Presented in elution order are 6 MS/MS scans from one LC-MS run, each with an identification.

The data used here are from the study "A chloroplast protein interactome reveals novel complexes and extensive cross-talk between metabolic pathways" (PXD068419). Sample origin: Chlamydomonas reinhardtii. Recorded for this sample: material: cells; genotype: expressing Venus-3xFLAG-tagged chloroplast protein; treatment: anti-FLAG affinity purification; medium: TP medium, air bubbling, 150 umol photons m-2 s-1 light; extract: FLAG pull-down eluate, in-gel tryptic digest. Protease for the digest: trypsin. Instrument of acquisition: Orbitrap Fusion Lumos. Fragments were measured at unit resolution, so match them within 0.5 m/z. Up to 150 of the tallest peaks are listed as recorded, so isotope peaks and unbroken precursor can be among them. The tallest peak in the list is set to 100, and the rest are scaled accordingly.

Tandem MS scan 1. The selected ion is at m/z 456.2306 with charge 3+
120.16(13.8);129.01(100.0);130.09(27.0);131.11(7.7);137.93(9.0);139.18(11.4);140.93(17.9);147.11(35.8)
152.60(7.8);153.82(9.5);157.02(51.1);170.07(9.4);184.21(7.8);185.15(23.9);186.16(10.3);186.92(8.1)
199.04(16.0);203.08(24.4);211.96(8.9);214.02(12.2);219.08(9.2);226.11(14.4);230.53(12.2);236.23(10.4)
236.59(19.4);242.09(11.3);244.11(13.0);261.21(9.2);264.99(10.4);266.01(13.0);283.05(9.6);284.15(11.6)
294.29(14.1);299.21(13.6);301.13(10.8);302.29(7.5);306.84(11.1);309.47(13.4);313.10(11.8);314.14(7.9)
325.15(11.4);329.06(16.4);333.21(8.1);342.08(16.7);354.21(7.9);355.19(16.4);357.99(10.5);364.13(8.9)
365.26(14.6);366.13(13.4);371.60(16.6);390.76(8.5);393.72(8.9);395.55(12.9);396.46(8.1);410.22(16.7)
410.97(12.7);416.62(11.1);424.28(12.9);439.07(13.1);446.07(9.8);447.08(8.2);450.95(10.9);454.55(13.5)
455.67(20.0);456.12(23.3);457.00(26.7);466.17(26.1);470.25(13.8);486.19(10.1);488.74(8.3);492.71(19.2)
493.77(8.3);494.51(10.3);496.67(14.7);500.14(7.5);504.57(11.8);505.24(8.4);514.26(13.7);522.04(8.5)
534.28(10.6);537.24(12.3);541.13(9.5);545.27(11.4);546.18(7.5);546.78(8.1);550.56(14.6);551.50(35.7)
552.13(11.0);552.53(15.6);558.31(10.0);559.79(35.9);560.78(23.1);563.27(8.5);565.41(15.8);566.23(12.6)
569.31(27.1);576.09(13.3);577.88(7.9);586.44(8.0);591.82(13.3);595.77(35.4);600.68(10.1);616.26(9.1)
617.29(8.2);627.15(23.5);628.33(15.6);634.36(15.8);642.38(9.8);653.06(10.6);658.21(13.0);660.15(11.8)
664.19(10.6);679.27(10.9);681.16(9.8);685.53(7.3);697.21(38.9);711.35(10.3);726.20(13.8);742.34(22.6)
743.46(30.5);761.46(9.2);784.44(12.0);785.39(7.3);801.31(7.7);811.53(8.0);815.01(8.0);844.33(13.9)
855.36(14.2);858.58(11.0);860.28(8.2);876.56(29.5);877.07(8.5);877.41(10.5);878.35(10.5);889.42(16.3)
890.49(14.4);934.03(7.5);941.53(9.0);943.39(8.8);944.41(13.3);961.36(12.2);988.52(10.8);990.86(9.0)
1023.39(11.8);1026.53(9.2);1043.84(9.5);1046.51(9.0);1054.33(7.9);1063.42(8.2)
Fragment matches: 120.16 is imm F, 129.01 is y1-H2O, 147.11 is y1, 157.02 is a2, 185.15 is b2, 242.09 is b3, 294.29 is y2, 299.21 is b4, 365.26 is y3, 537.24 is b11^2, 563.27 is y10^2, 569.31 is y5, 591.82 is y11^2, 697.21 is y6, 855.36 is b9
Suggested sequence: IAGGQDKQGFAM(+15.99)K (99%)
Modified residues: oxidation on M12 | Formula: C58H95N17O19S | Precursor mass error: -0.8 ppm | Source protein: 40S ribosomal protein S6 (CHLRE_09g400650v5, A8J1G8) | Protein positions: 52-64 | Order not shown by the fragments: I1-A2, Q5-K7

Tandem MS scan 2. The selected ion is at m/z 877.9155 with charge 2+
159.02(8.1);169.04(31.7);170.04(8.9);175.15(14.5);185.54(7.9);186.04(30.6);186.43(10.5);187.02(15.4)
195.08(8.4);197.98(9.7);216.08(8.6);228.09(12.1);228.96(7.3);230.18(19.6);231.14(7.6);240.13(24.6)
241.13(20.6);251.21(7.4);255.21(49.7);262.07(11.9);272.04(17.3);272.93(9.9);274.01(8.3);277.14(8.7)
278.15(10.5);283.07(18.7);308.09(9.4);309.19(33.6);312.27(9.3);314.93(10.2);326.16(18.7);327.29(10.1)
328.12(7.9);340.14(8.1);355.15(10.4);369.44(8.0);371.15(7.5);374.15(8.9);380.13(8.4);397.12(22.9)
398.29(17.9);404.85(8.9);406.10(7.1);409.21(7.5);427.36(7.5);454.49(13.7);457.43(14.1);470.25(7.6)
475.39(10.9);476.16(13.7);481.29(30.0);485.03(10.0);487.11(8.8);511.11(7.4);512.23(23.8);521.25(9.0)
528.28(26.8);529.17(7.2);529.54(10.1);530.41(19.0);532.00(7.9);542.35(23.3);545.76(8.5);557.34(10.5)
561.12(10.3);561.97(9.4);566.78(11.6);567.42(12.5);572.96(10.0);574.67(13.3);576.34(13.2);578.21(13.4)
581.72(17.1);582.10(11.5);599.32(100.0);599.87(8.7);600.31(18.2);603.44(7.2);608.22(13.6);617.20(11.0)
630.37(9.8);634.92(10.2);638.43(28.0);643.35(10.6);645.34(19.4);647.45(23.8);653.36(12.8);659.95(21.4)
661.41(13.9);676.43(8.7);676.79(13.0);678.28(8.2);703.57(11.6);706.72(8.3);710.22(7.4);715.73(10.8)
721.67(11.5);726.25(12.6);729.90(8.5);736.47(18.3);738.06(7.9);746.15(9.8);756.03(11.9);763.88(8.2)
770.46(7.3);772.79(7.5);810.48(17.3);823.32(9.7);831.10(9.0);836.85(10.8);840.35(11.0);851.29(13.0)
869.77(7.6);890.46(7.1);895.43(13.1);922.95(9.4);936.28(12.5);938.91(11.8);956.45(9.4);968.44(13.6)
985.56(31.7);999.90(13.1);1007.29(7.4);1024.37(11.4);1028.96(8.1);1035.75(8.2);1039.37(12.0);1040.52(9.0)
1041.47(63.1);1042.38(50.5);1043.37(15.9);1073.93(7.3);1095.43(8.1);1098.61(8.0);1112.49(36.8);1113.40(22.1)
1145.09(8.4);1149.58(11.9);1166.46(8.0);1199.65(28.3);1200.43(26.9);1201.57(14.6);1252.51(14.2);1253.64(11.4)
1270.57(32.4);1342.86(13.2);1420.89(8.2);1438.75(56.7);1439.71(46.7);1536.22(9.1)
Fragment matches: 175.15 is y1, 186.04 is b3, 272.04 is y2, 326.16 is y3-NH3, 511.11 is y6-NH3, 521.25 is y13^2, 528.28 is y6, 529.17 is y6 isotope, 599.32 is y7, 643.35 is b8, 1041.47 is y13, 1042.38 is y13 isotope, 1112.49 is y14, 1113.40 is y14 isotope, 1199.65 is y15, 1270.57 is y16, 1438.75 is y18, 1439.71 is y18 isotope
Suggested sequence: GGAMPAASAGGGGVDAAGGAPR (99%)
Modified residues: none | Formula: C70H115N25O26S | Precursor mass error: -0.1 ppm | Source protein: Rhodanese domain-containing protein (CHLRE_09g416850v5, A0A2K3DG19) | Protein positions: 718-739 | Order not shown by the fragments: G1-A3, P5-A6, G10-D15, A17-A20

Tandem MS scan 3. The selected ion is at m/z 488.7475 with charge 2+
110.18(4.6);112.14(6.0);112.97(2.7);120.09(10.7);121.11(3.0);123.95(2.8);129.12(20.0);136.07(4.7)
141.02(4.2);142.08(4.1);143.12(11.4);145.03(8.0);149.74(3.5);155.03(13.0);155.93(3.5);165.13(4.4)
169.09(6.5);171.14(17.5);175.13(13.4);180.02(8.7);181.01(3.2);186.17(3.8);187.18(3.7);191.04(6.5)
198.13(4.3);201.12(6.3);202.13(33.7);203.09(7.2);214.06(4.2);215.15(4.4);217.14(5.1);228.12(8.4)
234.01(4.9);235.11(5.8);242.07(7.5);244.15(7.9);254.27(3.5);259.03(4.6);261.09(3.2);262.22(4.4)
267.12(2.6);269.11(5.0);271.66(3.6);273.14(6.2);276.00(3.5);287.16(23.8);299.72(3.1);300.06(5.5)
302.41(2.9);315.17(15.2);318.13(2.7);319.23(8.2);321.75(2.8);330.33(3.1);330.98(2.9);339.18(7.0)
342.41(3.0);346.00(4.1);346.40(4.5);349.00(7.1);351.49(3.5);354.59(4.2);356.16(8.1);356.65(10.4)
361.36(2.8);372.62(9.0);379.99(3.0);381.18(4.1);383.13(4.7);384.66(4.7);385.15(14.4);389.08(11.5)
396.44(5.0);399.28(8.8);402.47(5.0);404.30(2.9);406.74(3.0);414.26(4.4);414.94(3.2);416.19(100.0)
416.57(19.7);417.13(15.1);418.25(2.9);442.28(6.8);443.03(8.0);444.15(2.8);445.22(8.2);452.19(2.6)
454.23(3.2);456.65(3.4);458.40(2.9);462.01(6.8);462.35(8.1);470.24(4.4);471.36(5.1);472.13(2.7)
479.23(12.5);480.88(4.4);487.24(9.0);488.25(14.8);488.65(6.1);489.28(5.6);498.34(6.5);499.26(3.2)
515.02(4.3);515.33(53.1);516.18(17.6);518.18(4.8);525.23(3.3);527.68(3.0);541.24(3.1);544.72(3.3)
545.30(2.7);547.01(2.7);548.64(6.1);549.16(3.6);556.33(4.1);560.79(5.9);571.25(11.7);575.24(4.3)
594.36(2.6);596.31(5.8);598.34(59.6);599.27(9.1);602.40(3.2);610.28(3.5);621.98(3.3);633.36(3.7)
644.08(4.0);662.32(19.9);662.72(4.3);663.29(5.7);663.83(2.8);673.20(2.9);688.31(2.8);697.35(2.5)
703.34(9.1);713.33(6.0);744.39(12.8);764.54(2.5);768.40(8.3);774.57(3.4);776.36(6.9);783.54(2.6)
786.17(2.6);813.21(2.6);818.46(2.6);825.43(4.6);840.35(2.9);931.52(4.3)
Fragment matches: 145.03 is b2, 175.13 is y1, 202.13 is b3, 244.15 is y2-H2O, 262.22 is y2, 287.16 is a4, 315.17 is b4, 319.23 is y3, 399.28 is y4-NH3, 416.19 is y4, 445.22 is y9^2 or b5-NH3, 462.35 is b5, 515.33 is y5, 516.18 is y5 isotope, 662.32 is y6, 697.35 is b8-H2O
Suggested sequence: SGGLM(+15.99)VPGSR (99%)
Modified residues: oxidation on M5 | Formula: C39H69N13O14S | Precursor mass error: -0.3 ppm | Source protein: G8 domain-containing protein (CHLRE_06g279700v5, A0A2K3DPJ3) | Order not shown by the fragments: S1-G2

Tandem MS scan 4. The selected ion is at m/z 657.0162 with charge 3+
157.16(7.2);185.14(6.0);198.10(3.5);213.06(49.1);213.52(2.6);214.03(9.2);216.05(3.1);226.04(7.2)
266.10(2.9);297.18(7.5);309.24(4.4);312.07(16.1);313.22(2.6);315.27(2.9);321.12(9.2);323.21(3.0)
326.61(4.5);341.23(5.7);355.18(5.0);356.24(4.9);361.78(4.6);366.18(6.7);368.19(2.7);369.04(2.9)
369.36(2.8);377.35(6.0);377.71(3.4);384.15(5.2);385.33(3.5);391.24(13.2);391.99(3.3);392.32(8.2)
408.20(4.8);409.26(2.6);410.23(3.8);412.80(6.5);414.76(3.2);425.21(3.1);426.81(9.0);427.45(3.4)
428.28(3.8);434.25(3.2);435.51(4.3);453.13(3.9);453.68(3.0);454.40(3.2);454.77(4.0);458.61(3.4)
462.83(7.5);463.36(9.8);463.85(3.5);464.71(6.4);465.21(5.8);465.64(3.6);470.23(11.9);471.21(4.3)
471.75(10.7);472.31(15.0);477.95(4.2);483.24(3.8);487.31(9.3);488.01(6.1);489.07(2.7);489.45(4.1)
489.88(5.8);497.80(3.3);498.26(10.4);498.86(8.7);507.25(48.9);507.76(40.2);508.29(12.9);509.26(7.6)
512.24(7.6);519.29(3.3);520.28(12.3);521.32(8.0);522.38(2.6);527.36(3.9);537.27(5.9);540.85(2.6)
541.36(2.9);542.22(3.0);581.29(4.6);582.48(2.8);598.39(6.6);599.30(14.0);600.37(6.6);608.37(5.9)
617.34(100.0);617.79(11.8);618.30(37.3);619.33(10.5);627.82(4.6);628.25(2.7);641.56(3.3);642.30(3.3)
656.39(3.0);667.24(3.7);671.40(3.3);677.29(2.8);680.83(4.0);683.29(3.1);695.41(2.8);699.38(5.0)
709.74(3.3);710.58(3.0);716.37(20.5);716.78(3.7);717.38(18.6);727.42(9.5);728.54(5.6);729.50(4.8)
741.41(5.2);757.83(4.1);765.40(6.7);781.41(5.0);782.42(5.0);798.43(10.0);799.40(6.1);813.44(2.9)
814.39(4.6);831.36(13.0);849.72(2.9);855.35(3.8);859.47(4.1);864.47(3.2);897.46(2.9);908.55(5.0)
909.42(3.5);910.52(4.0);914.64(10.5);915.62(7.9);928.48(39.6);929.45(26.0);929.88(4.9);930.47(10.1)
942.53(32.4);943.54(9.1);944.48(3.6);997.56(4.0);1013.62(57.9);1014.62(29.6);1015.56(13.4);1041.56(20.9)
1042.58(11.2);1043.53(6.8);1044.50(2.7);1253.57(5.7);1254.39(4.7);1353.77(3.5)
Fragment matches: 157.16 is a2, 185.14 is b2, 321.12 is y3, 323.21 is b3-H2O, 341.23 is b3, 463.36 is y5, 470.23 is b4, 471.21 is b4 isotope, 471.75 is b9^2, 520.28 is y6, 598.39 is b5, 599.30 is y7-H2O, 617.34 is y7, 716.37 is y8, 727.42 is b6, 728.54 is b6 isotope, 798.43 is b7, 799.40 is b7 isotope, 813.44 is y9-H2O, 831.36 is y9, 928.48 is y10, 929.45 is y10 isotope, 942.53 is b9, 943.54 is b9 isotope, 1041.56 is b10, 1042.58 is b10 isotope, 1253.57 is b12, 1254.39 is b12 isotope
Suggested sequence: AIREKEASGVPDVPGAASSK (99%)
Modified residues: none | Formula: C83H141N25O30 | Precursor mass error: -0.4 ppm | Order not shown by the fragments: A1-I2, S8-G9, S18-K20

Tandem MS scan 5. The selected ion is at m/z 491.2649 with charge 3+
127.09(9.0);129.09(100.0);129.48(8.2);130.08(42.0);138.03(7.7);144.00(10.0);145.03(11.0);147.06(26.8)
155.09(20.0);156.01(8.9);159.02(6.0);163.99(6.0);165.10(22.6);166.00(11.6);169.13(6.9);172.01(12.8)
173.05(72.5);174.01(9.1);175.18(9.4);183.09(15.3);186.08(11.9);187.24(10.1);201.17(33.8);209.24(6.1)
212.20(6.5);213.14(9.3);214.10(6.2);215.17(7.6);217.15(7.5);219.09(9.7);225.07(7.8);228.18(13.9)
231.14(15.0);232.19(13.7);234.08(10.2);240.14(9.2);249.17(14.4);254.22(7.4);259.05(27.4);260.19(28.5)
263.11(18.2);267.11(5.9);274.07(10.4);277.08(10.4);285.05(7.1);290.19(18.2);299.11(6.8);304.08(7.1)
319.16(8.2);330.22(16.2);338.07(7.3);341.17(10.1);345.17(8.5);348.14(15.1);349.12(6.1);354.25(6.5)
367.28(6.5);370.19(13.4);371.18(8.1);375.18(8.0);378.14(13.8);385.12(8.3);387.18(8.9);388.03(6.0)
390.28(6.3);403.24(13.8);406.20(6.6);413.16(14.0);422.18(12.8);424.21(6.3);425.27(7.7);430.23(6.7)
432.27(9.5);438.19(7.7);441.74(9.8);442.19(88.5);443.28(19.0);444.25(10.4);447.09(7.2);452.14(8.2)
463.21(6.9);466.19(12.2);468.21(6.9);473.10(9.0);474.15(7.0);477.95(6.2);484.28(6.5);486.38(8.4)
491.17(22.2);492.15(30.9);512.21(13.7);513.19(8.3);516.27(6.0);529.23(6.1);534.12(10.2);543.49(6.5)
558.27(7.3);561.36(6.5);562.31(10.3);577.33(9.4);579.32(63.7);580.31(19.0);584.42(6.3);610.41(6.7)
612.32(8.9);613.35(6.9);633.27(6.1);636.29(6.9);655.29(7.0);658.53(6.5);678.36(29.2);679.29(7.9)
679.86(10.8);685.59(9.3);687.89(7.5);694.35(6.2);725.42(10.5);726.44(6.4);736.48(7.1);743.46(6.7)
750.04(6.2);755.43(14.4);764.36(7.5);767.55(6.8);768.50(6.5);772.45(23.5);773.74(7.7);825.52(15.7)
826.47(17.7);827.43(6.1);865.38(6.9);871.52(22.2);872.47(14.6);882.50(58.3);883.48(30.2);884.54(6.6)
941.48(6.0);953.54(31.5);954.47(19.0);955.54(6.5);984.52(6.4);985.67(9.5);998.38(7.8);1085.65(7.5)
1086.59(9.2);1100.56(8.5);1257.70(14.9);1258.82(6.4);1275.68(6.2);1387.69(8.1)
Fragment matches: 173.05 is a2, 175.18 is y1, 183.09 is b2-H2O, 201.17 is b2, 240.14 is b3-H2O, 290.19 is y5^2, 345.17 is y3, 354.25 is b4-H2O, 413.16 is y7^2, 425.27 is y4-NH3, 441.74 is y8^2, 442.19 is y4, 443.28 is y4 isotope, 561.36 is y5-H2O, 562.31 is y5-NH3 or a6, 579.32 is y5, 580.31 is y5 isotope, 636.29 is y12^2, 678.36 is y6, 679.29 is y6 isotope, 679.86 is y13^2, 825.52 is y7, 882.50 is y8, 883.48 is y8 isotope, 953.54 is y9, 954.47 is y9 isotope, 1100.56 is y10
Suggested sequence: ISGNFAGFVHPLGR (99%)
Modified residues: none | Formula: C68H102N20O17 | Precursor mass error: -0.2 ppm | Source protein: G8 domain-containing protein (CHLRE_06g279700v5, A0A2K3DPJ3) | Order not shown by the fragments: G3-N4, L12-G13

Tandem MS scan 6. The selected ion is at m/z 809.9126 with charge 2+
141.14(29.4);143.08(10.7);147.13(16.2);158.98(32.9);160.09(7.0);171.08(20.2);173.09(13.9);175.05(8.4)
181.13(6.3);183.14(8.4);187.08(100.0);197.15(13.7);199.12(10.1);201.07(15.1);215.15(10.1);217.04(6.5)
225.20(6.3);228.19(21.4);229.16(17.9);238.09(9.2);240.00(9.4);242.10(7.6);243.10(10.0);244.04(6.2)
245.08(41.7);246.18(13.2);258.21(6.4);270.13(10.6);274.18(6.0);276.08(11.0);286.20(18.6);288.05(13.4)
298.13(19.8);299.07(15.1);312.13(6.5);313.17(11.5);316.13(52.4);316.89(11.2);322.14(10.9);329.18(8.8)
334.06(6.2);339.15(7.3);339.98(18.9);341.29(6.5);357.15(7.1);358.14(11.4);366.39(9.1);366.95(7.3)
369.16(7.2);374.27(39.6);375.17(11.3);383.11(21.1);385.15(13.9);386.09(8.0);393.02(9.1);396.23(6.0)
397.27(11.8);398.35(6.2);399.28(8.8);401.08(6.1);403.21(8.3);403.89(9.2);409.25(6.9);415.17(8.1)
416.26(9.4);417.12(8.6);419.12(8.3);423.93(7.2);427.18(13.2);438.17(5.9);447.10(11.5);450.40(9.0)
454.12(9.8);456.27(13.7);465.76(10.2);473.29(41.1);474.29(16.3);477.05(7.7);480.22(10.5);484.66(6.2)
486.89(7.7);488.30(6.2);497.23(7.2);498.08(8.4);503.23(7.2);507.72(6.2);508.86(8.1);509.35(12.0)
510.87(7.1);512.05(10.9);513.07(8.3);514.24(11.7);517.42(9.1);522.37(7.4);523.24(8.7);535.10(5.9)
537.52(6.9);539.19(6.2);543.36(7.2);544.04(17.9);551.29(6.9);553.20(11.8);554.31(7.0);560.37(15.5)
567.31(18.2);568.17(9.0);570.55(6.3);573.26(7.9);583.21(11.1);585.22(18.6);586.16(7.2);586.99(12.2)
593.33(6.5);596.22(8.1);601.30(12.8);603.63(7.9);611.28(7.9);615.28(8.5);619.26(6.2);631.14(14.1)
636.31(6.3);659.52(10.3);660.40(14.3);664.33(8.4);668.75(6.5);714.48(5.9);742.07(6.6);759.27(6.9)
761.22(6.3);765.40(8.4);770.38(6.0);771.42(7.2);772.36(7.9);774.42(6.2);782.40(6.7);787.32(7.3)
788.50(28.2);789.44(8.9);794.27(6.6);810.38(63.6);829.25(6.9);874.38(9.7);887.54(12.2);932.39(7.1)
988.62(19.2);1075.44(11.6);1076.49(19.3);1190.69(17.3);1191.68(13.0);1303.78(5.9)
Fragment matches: 147.13 is y1, 158.98 is a2, 187.08 is b2, 228.19 is y2-H2O, 246.18 is y2, 288.05 is a3, 298.13 is b3-H2O, 316.13 is b3, 357.15 is y4-NH3, 374.27 is y4, 375.17 is y4 isotope, 456.27 is y5-NH3, 473.29 is y5, 474.29 is y5 isotope, 631.14 is b6, 659.52 is y7, 770.38 is y8-H2O, 771.42 is y8-NH3, 774.42 is y15^2, 788.50 is y8, 789.44 is y8 isotope, 887.54 is y9, 932.39 is a9, 988.62 is y10, 1190.69 is y12, 1191.68 is y12 isotope, 1303.78 is y13
Suggested sequence: ADELDSTVESVVGAVK (99%)
Modified residues: none | Formula: C68H115N17O28 | Precursor mass error: +0.6 ppm | Order not shown by the fragments: D5-S6, S10-V11, G13-A14